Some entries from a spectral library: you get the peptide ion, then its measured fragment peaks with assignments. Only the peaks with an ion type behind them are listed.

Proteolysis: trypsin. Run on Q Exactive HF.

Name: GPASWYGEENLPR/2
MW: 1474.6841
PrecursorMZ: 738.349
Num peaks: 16
127.087 68 a2+
136.075 84 Imm-Y
155.081 80 b2+
159.091 17 Imm-W
175.119 52 y1+
208.110 20 b3-H2O+
211.143 20 internal-LP
226.118 26 b3+
255.145 19 y2-NH3+
272.170 65 y2+
295.140 18 b4-H2O+
499.303 17 y4+
814.404 93 y7+
977.460 100 y8+
1163.560 22 y9+
1250.571 39 y10+
Certainty: 0.99

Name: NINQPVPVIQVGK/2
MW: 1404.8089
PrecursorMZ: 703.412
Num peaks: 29
129.103 33 y1-H2O+
130.086 8 y1-NH3+
147.113 9 y1+
169.133 27 internal-PV-CO
186.124 8 y2-H2O+
187.109 5 y2-NH3+
197.128 27 internal-PV
200.139 100 a2+
204.134 19 y2+
211.108 7 b2-NH3+
226.120 5 internal-QP
228.134 53 b2+
242.149 10 internal-IQ
243.109 18 internal-NQ
303.203 14 y3+
310.213 17 internal-PVI
325.150 8 b3-NH3+
342.177 15 b3+
393.248 10 internal-PVPV
413.252 6 y4-H2O+
431.261 19 y4+
438.270 27 internal-PVIQ
470.233 7 b4+
506.335 7 internal-PVPVI
537.340 16 internal-PVIQV
544.346 18 y5+
634.394 9 internal-PVPVIQ
740.464 69 y7+
936.583 30 y9+
Certainty: 0.99

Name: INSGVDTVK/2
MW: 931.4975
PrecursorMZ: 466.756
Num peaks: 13
129.102 100 y1-H2O+
130.087 23 y1-NH3+
147.113 36 y1+
200.139 12 a2+
211.107 19 b2-NH3+
228.134 14 b2+
246.181 9 y2+
347.227 11 y3+
462.259 15 y4+
618.345 20 y6+
705.374 26 y7+
802.390 14 y8-NH3+
819.416 23 y8+
Certainty: 0.99

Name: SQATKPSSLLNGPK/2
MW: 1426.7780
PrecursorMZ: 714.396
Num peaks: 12
129.103 100 y1-H2O+
130.087 7 y1-NH3+
147.113 6 y1+
199.072 11 b2-NH3+
216.098 36 b2+
226.155 9 y2-H2O+
244.165 15 y2+
283.176 7 y3-H2O+
287.135 13 b3+
301.188 10 y3+
415.229 9 y4+
912.512 52 y9+
Certainty: 0.99

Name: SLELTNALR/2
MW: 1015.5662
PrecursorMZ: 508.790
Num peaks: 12
158.093 8 y1-NH3+
173.128 100 a2+
175.119 19 y1+
201.124 30 b2+
271.178 6 y2-NH3+
288.203 6 y2+
330.167 6 b3+
456.259 4 y4-NH3+
473.286 9 y4+
574.328 23 y5+
687.413 33 y6+
816.455 41 y7+
Certainty: 0.99